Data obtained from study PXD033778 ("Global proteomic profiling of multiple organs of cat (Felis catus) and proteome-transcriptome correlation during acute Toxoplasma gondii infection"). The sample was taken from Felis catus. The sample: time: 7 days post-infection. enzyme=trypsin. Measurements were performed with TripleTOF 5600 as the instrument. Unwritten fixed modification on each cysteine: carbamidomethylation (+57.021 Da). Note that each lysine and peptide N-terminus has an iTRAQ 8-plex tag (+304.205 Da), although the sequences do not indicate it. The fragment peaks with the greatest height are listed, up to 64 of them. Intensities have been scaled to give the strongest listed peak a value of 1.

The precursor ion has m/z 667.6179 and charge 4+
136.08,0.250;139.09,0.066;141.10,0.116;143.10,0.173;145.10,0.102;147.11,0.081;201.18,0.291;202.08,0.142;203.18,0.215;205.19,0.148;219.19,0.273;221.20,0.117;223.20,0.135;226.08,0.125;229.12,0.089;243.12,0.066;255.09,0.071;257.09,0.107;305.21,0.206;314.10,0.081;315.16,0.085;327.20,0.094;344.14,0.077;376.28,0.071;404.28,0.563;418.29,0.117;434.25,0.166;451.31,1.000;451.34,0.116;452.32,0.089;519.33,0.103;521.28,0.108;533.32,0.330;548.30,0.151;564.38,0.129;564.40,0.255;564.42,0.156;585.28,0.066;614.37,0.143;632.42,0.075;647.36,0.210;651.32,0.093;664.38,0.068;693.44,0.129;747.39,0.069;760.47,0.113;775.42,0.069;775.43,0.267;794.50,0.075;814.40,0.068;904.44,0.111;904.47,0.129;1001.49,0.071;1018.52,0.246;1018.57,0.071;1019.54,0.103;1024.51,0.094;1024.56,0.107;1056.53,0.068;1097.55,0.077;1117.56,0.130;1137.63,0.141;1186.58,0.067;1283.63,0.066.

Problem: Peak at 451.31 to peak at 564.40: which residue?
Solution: Gap of 113.09 observed, consistent with residue mass 113.08 for leucine or isoleucine (L/I).

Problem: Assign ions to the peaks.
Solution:
mz,ion
451.31,y1
404.28,b1
533.32,b2
775.43,b4
564.40,y2
1018.52,b6
647.36,b3
305.21,cleaved tag
1137.63,y7
1117.56,b7
904.47,b5
693.44,y3
1024.56,y6
327.20,internal NLV
315.16,internal SNL
794.50,y4
376.28,a1
1001.49,b6-17

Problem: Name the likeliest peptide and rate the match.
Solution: VENQENVSNLVIDDTELK
Probability correct: 0.90

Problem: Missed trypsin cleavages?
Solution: Zero missed sites.

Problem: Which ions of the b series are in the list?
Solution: b1, b2, b3, b4, b5, b6 and b7.

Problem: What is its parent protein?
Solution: Adenylyl cyclase-associated protein (CAP1, A0ABI8AJ08), residues 335 to 352.